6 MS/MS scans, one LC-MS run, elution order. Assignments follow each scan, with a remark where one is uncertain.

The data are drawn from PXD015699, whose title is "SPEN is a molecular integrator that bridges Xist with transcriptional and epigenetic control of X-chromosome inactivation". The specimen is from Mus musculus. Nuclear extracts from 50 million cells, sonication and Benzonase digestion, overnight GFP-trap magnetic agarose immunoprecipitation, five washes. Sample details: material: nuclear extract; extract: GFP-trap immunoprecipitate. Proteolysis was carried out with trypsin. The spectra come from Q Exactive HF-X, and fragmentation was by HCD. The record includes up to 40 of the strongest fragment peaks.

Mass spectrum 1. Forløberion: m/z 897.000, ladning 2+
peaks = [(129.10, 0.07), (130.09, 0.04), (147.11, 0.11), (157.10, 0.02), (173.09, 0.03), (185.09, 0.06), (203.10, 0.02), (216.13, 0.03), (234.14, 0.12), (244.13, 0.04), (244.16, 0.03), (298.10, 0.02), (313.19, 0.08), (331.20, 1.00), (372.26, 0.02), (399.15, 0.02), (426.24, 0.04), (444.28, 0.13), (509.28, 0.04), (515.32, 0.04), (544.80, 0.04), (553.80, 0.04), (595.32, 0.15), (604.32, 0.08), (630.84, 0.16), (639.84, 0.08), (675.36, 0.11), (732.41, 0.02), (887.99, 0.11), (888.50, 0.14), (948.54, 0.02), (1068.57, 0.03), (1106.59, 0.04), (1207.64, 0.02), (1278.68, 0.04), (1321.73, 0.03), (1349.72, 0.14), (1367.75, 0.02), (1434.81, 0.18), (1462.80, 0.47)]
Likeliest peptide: no peptide assigned

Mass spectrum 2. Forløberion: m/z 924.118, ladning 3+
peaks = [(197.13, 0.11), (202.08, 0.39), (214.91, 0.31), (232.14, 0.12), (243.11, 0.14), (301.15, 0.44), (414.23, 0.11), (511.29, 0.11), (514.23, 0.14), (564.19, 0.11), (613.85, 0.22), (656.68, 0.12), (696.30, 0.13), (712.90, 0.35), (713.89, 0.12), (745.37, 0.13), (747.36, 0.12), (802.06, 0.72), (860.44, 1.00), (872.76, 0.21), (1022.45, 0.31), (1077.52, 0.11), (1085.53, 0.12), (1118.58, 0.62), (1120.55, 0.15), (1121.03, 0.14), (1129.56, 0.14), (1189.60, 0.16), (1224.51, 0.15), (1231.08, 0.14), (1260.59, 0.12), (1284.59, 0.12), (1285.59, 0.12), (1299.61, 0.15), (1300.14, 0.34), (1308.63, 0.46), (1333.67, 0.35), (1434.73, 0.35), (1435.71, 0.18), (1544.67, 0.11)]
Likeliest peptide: GPPDFSSDEEREPTPVLGSGASVGR[Methyl]GR [less likely]
Ion assignments: 202.08 is internal GSG; 232.14 is y2; 511.29 is internal PVLGSG; 514.23 is b5; 613.85 is y13^2; 712.90 is y15^2; 872.76 is y25^3; 1085.53 is y21^2; 1120.55 is y22-NH3^2; 1300.14 is y25-NH3^2; 1308.63 is y25^2; 1544.67 is b14

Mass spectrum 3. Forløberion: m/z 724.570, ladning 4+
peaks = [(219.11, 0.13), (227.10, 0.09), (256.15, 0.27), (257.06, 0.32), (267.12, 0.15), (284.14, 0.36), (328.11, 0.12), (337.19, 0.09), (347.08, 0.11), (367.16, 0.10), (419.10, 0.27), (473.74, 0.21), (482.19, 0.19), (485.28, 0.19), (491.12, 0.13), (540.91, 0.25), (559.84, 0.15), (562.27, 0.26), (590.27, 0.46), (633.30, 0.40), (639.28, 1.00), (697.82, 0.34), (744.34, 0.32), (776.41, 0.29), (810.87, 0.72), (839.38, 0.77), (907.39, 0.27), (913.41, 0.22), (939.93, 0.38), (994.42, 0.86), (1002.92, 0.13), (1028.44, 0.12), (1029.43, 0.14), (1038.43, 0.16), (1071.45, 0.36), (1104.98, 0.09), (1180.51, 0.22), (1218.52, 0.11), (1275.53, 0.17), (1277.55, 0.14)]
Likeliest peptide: GRDNFPGPDDFGPEEGFDASDEAAR[Methyl]GR [less likely]; or GRDNFPGPDDFGPEEGFDASDE[Methyl]AARGR [less likely]
Ion assignments under the best match: 328.11 is internal PDD; 337.19 is y6^2; 367.16 is internal PGPD; 473.74 is y9^2; 482.19 is internal PGPDD; 540.91 is y15^3; 562.27 is a5; 590.27 is b5; 633.30 is y12^2; 697.82 is y13^2; 744.34 is b7; 810.87 is y15^2; 839.38 is y16^2; 1071.45 is b10; 1104.98 is y21^2; 1218.52 is b11; 1275.53 is b12

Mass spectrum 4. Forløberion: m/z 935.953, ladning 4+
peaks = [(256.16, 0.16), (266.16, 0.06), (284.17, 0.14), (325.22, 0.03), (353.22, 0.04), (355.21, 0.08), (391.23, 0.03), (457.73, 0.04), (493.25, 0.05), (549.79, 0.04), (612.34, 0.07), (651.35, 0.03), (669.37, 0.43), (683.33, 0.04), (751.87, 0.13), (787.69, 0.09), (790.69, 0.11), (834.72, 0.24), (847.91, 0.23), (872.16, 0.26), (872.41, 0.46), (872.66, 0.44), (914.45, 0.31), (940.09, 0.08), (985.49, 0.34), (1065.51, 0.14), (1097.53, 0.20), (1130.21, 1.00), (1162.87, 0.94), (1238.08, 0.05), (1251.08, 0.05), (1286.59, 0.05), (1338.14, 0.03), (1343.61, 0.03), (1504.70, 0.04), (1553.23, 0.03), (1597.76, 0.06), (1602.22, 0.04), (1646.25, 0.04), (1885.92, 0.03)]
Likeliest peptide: AAIPPPVYEEPDRPRS[Phospho]PTGPSNSFLANMGGTVAHK [more likely than not]; or AAIPPPVYEEPDRPRSPTGPS[Phospho]NSFLANMGGTVAHK [less likely]; or AAIPPPVYEEPDRPRSPTGPSNS[Phospho]FLANMGGTVAHK [less likely]
Ion assignments under the best match: 256.16 is b3; 266.16 is y2-H2O; 284.17 is y2; 325.22 is a4; 353.22 is b4; 355.21 is y3; 391.23 is internal PPPV; 457.73 is y9^2; 493.25 is y10^2; 549.79 is y11^2; 612.34 is y6; 651.35 is y7-H2O; 669.37 is y7; 872.16 is y32^4; 872.41 is y32^4 M+1; 872.66 is y32^4 M+2; 914.45 is y9; 985.49 is y10; 1646.25 is y30^2; 1885.92 is y19

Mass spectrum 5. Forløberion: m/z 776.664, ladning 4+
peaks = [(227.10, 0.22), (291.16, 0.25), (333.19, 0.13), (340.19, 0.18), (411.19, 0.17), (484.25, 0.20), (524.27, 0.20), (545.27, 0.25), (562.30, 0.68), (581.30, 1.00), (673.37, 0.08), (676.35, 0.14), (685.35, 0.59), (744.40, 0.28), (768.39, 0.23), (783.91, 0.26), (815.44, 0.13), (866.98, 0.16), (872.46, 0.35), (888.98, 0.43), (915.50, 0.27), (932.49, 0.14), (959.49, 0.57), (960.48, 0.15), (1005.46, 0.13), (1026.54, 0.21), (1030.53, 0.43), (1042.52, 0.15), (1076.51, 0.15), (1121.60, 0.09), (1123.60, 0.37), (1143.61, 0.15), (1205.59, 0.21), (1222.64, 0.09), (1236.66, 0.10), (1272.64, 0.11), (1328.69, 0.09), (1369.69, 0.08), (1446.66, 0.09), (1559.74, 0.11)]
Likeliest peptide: QDDRPPLTSLLSKPAIPPVASSTDMLHSK via the M+2 peak [about even]
Ion assignments: 676.35 is y13-H2O^2; 685.35 is y13^2; 768.39 is y15-H2O^2; 866.98 is b16^2; 915.50 is b17^2; 1005.46 is y9; 1076.51 is y10; 1123.60 is b10; 1236.66 is b11; 1272.64 is y12; 1369.69 is y13

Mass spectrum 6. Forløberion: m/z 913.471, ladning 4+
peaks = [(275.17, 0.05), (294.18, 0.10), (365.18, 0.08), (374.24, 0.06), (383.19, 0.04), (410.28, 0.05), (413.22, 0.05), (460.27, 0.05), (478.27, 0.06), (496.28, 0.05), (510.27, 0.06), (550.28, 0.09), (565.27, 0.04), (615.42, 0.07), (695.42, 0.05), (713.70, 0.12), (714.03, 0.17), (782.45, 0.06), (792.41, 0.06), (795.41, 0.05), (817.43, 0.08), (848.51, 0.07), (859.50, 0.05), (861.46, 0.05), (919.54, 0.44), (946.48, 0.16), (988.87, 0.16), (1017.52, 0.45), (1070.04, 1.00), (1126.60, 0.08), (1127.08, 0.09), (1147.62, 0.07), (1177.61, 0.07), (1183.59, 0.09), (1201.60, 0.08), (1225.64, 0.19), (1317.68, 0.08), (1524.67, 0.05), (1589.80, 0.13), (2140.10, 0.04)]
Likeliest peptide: KVIS[Phospho]PPPFAPSPTLPPAFHPEEFLDEDLKVAGK [highly likely]
Modified residues: phosphorylation on S4
Share of listed intensity explained: 80%
Source protein: Roquin-1 (Rc3h1, Q4VGL6)
Location: 767-799
Protein's organism: Mus musculus
Residues the ladder does not order: K1-F8, P10-S11, P12-T13, P15-H19, P20-D25, E26-D27, L28-K29, A31-K33
Ion assignments: 275.17 is y3; 374.24 is y4; 383.19 is internal PSPT; 410.28 is b4-H3PO4; 413.22 is internal PPFA; 460.27 is b9-H3PO4^2; 496.28 is internal PSPTL; 510.27 is internal PPPFA; 550.28 is internal PPAFH; 615.42 is y6; 713.70 is y19^3; 714.03 is y19^3 M+1; 795.41 is y14^2; 817.43 is y22^3; 848.51 is b8-H3PO4; 859.50 is y8; 919.54 is b9-H3PO4; 946.48 is b8; 1017.52 is b9; 1070.04 is y19^2; 1126.60 is y20^2; 1183.59 is b11-H2O; 1201.60 is b11; 1225.64 is y22^2; 1317.68 is y24^2; 1589.80 is y14